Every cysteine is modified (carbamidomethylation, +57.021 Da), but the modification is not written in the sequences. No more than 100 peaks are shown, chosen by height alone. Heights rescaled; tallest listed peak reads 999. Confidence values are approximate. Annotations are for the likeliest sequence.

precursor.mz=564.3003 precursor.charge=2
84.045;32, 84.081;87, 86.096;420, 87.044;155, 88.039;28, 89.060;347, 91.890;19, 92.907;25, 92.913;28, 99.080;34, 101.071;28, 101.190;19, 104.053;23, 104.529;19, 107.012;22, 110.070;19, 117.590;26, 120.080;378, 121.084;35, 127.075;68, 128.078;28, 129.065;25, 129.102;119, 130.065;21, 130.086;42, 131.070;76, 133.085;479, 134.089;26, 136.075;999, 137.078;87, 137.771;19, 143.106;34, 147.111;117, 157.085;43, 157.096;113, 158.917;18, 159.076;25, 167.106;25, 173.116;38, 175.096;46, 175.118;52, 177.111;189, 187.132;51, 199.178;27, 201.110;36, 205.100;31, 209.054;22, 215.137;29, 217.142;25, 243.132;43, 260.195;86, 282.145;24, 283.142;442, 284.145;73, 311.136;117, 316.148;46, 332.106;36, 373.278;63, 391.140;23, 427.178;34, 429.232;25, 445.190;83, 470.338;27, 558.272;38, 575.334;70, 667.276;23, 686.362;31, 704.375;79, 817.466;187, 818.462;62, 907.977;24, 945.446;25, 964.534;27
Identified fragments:
84.045 immonium E-18
84.081 immonium K-17
86.096 immonium L/I
88.039 immonium D
120.080 immonium F
121.084 immonium F isotope
129.102 y1-18
130.086 y1-17
136.075 immonium Y
137.078 immonium Y isotope
147.111 y1
215.137 int LE-28
243.132 int LE
260.195 y2
283.142 a2
284.145 a2 isotope
311.136 b2
316.148 int SDL
332.106 int ESD
373.278 y3
429.232 int SDLL
445.190 int LESD
575.334 y5
686.362 y6-18
704.375 y6
817.466 y7
818.462 y7 isotope
964.534 y8
Proposed sequence: YFLESDLLK (prob. 99%)
Molecular formula: C54H82N10O16; Theoretical neutral mass: 1126.5910 Da; Share of listed intensity explained: 61%; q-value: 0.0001; Protein: Uncharacterized protein (NITMOv2_4591, A0A0K2GJ39); Residues: 538-546; Taxon: Nitrospira moscoviensis; Observed mass: 1126.586 Da; Stretches of unproven order: S5-D6

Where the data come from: The analysed material came from Nitrospira moscoviensis. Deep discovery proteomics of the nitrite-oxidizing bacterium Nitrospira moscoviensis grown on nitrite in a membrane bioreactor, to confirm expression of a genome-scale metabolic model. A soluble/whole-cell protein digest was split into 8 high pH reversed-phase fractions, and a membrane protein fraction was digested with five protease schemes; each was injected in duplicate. Conditions of this sample: run type: fraction series; strain: M-1; genome: NZ_CP011801.1; material: cells; medium: NOB mineral salts medium with nitrite; setting: membrane bioreactor, steady state; extract: soluble protein fraction, high pH reversed-phase fractionated; fraction: high pH fraction 4. The proteins were cleaved with trypsin. These spectra were measured on Q Exactive.